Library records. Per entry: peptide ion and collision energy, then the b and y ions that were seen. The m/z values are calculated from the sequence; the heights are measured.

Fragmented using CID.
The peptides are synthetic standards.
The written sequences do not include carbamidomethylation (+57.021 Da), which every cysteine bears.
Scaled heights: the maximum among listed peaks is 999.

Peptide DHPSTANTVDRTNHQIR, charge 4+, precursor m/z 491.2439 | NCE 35
{570.627, 999} <y15+++>
{253.093, 290} <b2>
{520.273, 281} <y8++>
{620.331, 165} <y10++>
{569.807, 143} <y9++>
{462.760, 135} <y7++>
{677.353, 132} <y11++>
{558.924, 125} <b15+++>
{451.904, 119} <y11+++>
{475.583, 95} <y12+++>
{412.680, 81} <b8++>
{413.890, 78} <y10+++>
{824.353, 64} <b8>
{609.263, 54} <b6>
{553.320, 50} <y4>
{380.207, 48} <y9+++>
{416.262, 45} <y3>
{806.911, 41} <y14++>
{538.226, 40} <b5>
{538.276, 40} <y14+++>
{763.395, 35} <y13++>
{705.324, 35} <b13++>
{437.178, 34} <b4>
{723.306, 29} <b7>
{308.842, 28} <y7+++>
{516.238, 26} <b14+++>
{277.164, 24} <y4++>
{398.855, 24} <b11+++>
{648.302, 23} <b12++>
{288.203, 18} <y2>
{596.619, 17} <b16+++>
{616.314, 17} <y16+++>
{509.266, 16} <y13+++>
{305.135, 16} <b6++>
{175.119, 16} <y1>
{432.537, 13} <b12+++>
{1038.449, 13} <b10>
{667.363, 12} <y5>
{208.634, 10} <y3++>
{185.112, 9} <y4+++>
{362.156, 9} <b7++>
{773.853, 9} <b14++>
{768.411, 6} <y6>
{1039.539, 6} <y8>
{334.185, 6} <y5++>
{350.146, 6} <b3>
{219.093, 6} <b4++>
{223.126, 5} <y5+++>
{256.809, 5} <y6+++>
{712.871, 5} <y12++>
{924.512, 3} <y7>
{347.185, 3} <y8+++>
{837.883, 3} <b15++>
{269.616, 2} <b5++>
{894.425, 1} <b16++>
{923.422, 1} <b9>

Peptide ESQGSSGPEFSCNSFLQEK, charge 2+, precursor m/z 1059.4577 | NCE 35
{1112.504, 999} <y9>
{1259.573, 516} <y10>
{1542.689, 426} <y13>
{1485.668, 421} <y12>
{887.391, 358} <y16++>
{1025.472, 337} <y8>
{951.420, 323} <y17++>
{858.880, 242} <y15++>
{859.343, 242} <b9>
{751.398, 216} <y6>
{1629.721, 210} <y14>
{1006.411, 206} <b10>
{865.441, 196} <y7>
{517.298, 178} <y4>
{664.366, 169} <y5>
{815.364, 150} <y14++>
{404.214, 149} <y3>
{771.848, 111} <y13++>
{1714.701, 101} <b16>
{743.338, 97} <y12++>
{1716.753, 81} <y15>
{1842.760, 74} <b17>
{1773.775, 63} <y16>
{1454.549, 54} <b14>
{1601.617, 51} <b15>
{1388.615, 50} <y11>
{1093.443, 48} <b11>
{1971.802, 46} <b18>
{1367.517, 46} <b13>
{633.247, 45} <b7>
{994.936, 39} <y18++>
{1253.474, 34} <b12>
{489.194, 29} <b5>
{730.300, 21} <b8>
{576.226, 21} <b6>
{402.162, 18} <b4>
{630.290, 6} <y10++>
{345.140, 4} <b3>

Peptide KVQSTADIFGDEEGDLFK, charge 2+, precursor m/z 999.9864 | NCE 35
{1156.516, 999} <y10>
{1269.600, 730} <y11>
{837.399, 475} <y7>
{1009.447, 447} <y9>
{1384.627, 418} <y12>
{730.373, 411} <b7>
{843.457, 376} <b8>
{1162.574, 341} <b11>
{990.525, 329} <b9>
{1455.664, 276} <y13>
{1643.744, 235} <y15>
{1592.708, 205} <b15>
{579.314, 197} <y5>
{708.356, 167} <y6>
{935.939, 152} <y17++>
{407.265, 151} <y3>
{1556.712, 148} <y14>
{952.426, 146} <y8>
{1420.659, 141} <b13>
{1705.792, 104} <b16>
{886.405, 102} <y16++>
{615.346, 98} <b6>
{1291.616, 98} <b12>
{1852.860, 80} <b17>
{544.309, 69} <b5>
{796.857, 69} <b15++>
{1047.547, 61} <b10>
{1870.870, 57} <y17>
{522.292, 48} <y4>
{356.229, 41} <b3>
{853.399, 38} <b16++>
{1771.802, 35} <y16>
{294.181, 31} <y2>
{443.261, 29} <b4>
{728.336, 29} <y13++>
{1477.681, 21} <b14>
{822.375, 19} <y15++>
{635.304, 17} <y11++>
{739.344, 14} <b14++>
{505.227, 12} <y9++>
{646.312, 11} <b12++>
{524.277, 10} <b10++>

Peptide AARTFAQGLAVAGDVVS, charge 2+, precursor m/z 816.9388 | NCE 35
{714.883, 999} <b15++>
{1086.579, 693} <y12>
{1086.605, 693} <b11>
{764.418, 400} <b16++>
{665.349, 352} <b14++>
{916.500, 290} <b9>
{987.537, 271} <b10>
{1157.643, 248} <b12>
{547.272, 198} <y6>
{547.299, 198} <b5>
{746.394, 182} <b7>
{646.341, 116} <y7>
{717.378, 113} <y8>
{618.336, 95} <b6>
{543.806, 80} <b11++>
{1015.542, 71} <y11>
{1329.691, 56} <b14>
{887.483, 54} <y10>
{579.325, 50} <b12++>
{1428.759, 39} <b15>
{494.272, 34} <b10++>
{1214.664, 31} <b13>
{476.235, 26} <y5>
{803.416, 26} <b8>
{299.183, 25} <b3>
{607.836, 25} <b13++>
{781.420, 18} <y16++>
{1334.695, 18} <y14>
{400.230, 9} <b4>
{745.902, 9} <y15++>
{304.187, 8} <y3>
{1233.647, 7} <y13>
{419.214, 7} <y4>
{830.462, 6} <y9>
{402.212, 2} <b8++>
{1527.828, 1} <b16>

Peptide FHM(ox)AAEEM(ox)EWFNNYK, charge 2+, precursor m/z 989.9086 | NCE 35
{685.330, 999} <y5>
{1547.647, 859} <y12>
{1694.682, 832} <y13>
{916.374, 821} <y14++>
{916.856, 821} <b14++>
{1476.610, 561} <y11>
{871.410, 559} <y6>
{1294.487, 549} <b10>
{832.329, 520} <b7>
{1108.407, 494} <b9>
{1147.488, 468} <y8>
{574.244, 442} <b5>
{574.247, 442} <y8++>
{538.262, 323} <y4>
{1276.530, 298} <y9>
{432.170, 294} <b3>
{1405.573, 270} <y10>
{847.845, 259} <y13++>
{703.287, 242} <b6>
{703.290, 242} <y10++>
{1000.452, 241} <y7>
{1441.555, 205} <b11>
{1669.641, 182} <b13>
{835.324, 159} <b13++>
{285.135, 130} <b2>
{1555.598, 123} <b12>
{778.303, 93} <b12++>
{503.207, 82} <b4>
{638.769, 69} <y9++>
{738.809, 67} <y11++>
{721.281, 50} <b11++>
{424.219, 38} <y3>
{774.327, 34} <y12++>
{979.365, 31} <b8>

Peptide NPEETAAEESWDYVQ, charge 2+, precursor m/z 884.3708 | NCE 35
{971.395, 999} <b9>
{1621.665, 710} <b14>
{797.346, 674} <y6>
{842.353, 405} <b8>
{1522.597, 307} <b13>
{926.389, 300} <y7>
{1359.534, 213} <b12>
{1126.469, 210} <y9>
{1055.432, 209} <y8>
{713.310, 205} <b7>
{1244.507, 170} <b11>
{1058.427, 169} <b10>
{710.314, 160} <y5>
{642.273, 113} <b6>
{524.235, 92} <y4>
{1298.554, 89} <y11>
{470.188, 87} <b4>
{1197.506, 82} <y10>
{571.236, 67} <b5>
{409.208, 48} <y3>
{1427.596, 20} <y12>
{341.146, 19} <b3>
{246.145, 6} <y2>
{1556.639, 1} <y13>

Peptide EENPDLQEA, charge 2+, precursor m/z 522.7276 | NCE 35
{826.358, 999} <b7>
{698.299, 884} <b6>
{672.320, 639} <y6>
{347.156, 585} <y3>
{470.188, 514} <b4>
{373.135, 411} <b3>
{460.240, 365} <y4>
{219.098, 239} <y2>
{955.400, 190} <b8>
{585.215, 142} <b5>
{915.405, 104} <y8>
{786.363, 96} <y7>
{259.092, 86} <b2>
{575.267, 41} <y5>

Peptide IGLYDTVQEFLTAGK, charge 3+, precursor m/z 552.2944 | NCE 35
{762.403, 999} <b7>
{447.240, 601} <y8++>
{447.260, 601} <b4>
{663.335, 404} <b6>
{765.414, 363} <y7>
{1019.504, 295} <b9>
{893.473, 265} <y8>
{636.372, 262} <y6>
{489.303, 242} <y5>
{890.462, 198} <b8>
{562.287, 162} <b5>
{204.134, 161} <y2>
{771.396, 121} <y14++>
{376.219, 108} <y4>
{742.885, 105} <y13++>
{686.343, 71} <y12++>
{284.197, 53} <b3>
{496.774, 53} <y9++>
{383.211, 48} <y7++>
{604.812, 39} <y11++>
{1166.573, 28} <b10>
{318.689, 26} <y6++>
{171.113, 25} <b2>
{275.171, 24} <y3>
{245.155, 3} <y5++>
{547.298, 3} <y10++>
{1208.616, 2} <y11>
{992.541, 2} <y9>
{1279.657, 1} <b11>
{1093.589, 1} <y10>

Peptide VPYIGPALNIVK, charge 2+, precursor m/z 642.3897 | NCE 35
{811.471, 999} <b8>
{811.504, 999} <y8>
{592.856, 705} <y11++>
{754.482, 382} <y7>
{924.588, 321} <y9>
{1087.651, 199} <y10>
{473.276, 168} <b4>
{473.308, 168} <y4>
{360.192, 135} <b3>
{925.514, 124} <b9>
{530.297, 92} <b5>
{544.329, 53} <y10++>
{1038.598, 44} <b10>
{1137.667, 35} <b11>
{197.128, 24} <b2>
{406.255, 17} <y8++>
{586.392, 16} <y5>
{246.181, 15} <y2>
{698.387, 14} <b7>
{462.797, 14} <y9++>
{1184.704, 13} <y11>
{359.265, 11} <y3>
{657.429, 9} <y6>
{377.745, 9} <y7++>
{627.350, 2} <b6>
{329.218, 1} <y6++>

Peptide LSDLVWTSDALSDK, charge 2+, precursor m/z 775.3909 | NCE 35
{1022.479, 999} <y9>
{836.400, 314} <y8>
{528.303, 234} <b5>
{1121.547, 218} <y10>
{735.352, 178} <y7>
{714.382, 138} <b6>
{316.150, 96} <b3>
{429.234, 77} <b4>
{648.320, 76} <y6>
{349.172, 66} <y3>
{1201.610, 65} <b11>
{815.430, 52} <b7>
{1088.526, 30} <b10>
{533.293, 30} <y5>
{462.256, 25} <y4>
{1234.631, 24} <y11>
{902.462, 20} <b8>
{1349.658, 20} <y12>
{1017.489, 16} <b9>
{1403.669, 12} <b13>
{675.333, 11} <y12++>
{1288.642, 9} <b12>
{262.140, 8} <y2>
{718.849, 8} <y13++>
{1436.690, 5} <y13>
{561.277, 3} <y10++>
{368.180, 2} <y7++>
{617.819, 2} <y11++>
{418.703, 1} <y8++>

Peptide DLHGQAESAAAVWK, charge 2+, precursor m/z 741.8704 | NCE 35
{627.815, 999} <y12++>
{1117.564, 779} <y11>
{1150.549, 422} <b12>
{932.484, 395} <y9>
{333.192, 265} <y2>
{684.357, 262} <y13++>
{366.177, 231} <b3>
{1051.480, 220} <b11>
{732.404, 216} <y7>
{861.446, 216} <y8>
{1060.542, 174} <y10>
{551.257, 164} <b5>
{622.294, 142} <b6>
{980.443, 120} <b10>
{503.298, 104} <y4>
{432.261, 98} <y3>
{751.337, 89} <b7>
{574.335, 79} <y5>
{423.199, 73} <b4>
{1336.628, 67} <b13>
{645.372, 65} <y6>
{909.406, 60} <b9>
{838.369, 36} <b8>
{668.818, 34} <b13++>
{575.778, 33} <b12++>
{1254.623, 18} <y12>
{455.207, 8} <b9++>
{559.285, 5} <y11++>
{419.688, 4} <b8++>
{530.775, 2} <y10++>
{466.745, 2} <y9++>
{431.227, 2} <y8++>
{490.725, 1} <b10++>
{229.118, 1} <b2>

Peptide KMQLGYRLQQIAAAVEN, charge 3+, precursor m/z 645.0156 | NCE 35
{900.993, 999} <b16++>
{836.472, 920} <b15++>
{786.938, 372} <b14++>
{837.452, 132} <y15++>
{558.307, 124} <b5>
{751.419, 100} <b13++>
{715.900, 70} <b12++>
{262.103, 60} <y2>
{606.838, 50} <y11++>
{680.382, 46} <b11++>
{574.283, 44} <y6>
{361.172, 42} <y3>
{361.189, 42} <b6++>
{902.972, 35} <y16++>
{503.246, 33} <y5>
{716.881, 25} <y13++>
{432.209, 19} <y4>
{815.426, 16} <y8>
{501.285, 10} <b4>
{439.239, 10} <b7++>
{495.781, 10} <b8++>
{773.423, 8} <y14++>
{943.484, 7} <y9>
{1056.568, 6} <y10>
{687.367, 6} <y7>
{877.471, 6} <b7>
{688.370, 5} <y12++>
{990.555, 5} <b8>
{260.143, 4} <b2>
{388.201, 4} <b3>
{721.370, 3} <b6>
{1118.614, 2} <b9>
{251.146, 1} <b4++>
{1430.794, 1} <b12>

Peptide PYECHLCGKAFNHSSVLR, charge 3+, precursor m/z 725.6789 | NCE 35
{957.957, 999} <y16++>
{893.435, 542} <y15++>
{698.394, 484} <y6>
{959.506, 428} <y8>
{688.349, 411} <y12++>
{687.255, 376} <b5>
{813.420, 368} <y14++>
{561.336, 292} <y5>
{1039.488, 288} <y17++>
{608.333, 234} <y11++>
{608.766, 234} <b10++>
{812.437, 208} <y7>
{682.300, 205} <b11++>
{800.340, 198} <b6>
{851.367, 178} <b14++>
{1030.543, 176} <y9>
{960.370, 172} <b7>
{807.851, 163} <b13++>
{515.775, 160} <y9++>
{944.417, 133} <b16++>
{744.891, 119} <y13++>
{573.247, 98} <b9++>
{390.166, 97} <b3>
{1000.959, 96} <b17++>
{474.303, 96} <y4>
{261.123, 88} <b2>
{1145.487, 85} <b9>
{550.197, 82} <b4>
{288.203, 65} <y2>
{480.257, 63} <y8++>
{894.883, 63} <b15++>
{739.321, 62} <b12++>
{349.701, 47} <y6++>
{1017.392, 41} <b8>
{509.199, 35} <b8++>
{1375.690, 32} <y12>
{1215.659, 32} <y11>
{387.271, 32} <y3>
{1216.524, 30} <b10>
{344.131, 27} <b5++>
{1158.638, 17} <y10>
{1363.592, 11} <b11>
{1477.635, 8} <b12>
{281.171, 8} <y5++>
{1488.774, 6} <y13>

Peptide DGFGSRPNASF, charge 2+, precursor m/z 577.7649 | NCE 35
{495.225, 999} <b10++>
{620.279, 438} <b6>
{535.251, 373} <y5>
{902.411, 367} <b9>
{835.406, 285} <y8>
{253.118, 182} <y2>
{989.444, 176} <b10>
{451.709, 148} <b9++>
{778.384, 122} <y7>
{691.352, 112} <y6>
{464.178, 73} <b5>
{831.374, 72} <b8>
{520.251, 59} <y10++>
{320.124, 49} <b3>
{377.146, 44} <b4>
{166.086, 41} <y1>
{717.331, 22} <b7>
{438.198, 20} <y4>
{324.155, 18} <y3>
{416.191, 16} <b8++>
{982.474, 13} <y9>
{1039.496, 12} <y10>
{418.206, 10} <y8++>
{359.169, 8} <b7++>
{346.180, 5} <y6++>
{173.056, 5} <b2>
{310.643, 3} <b6++>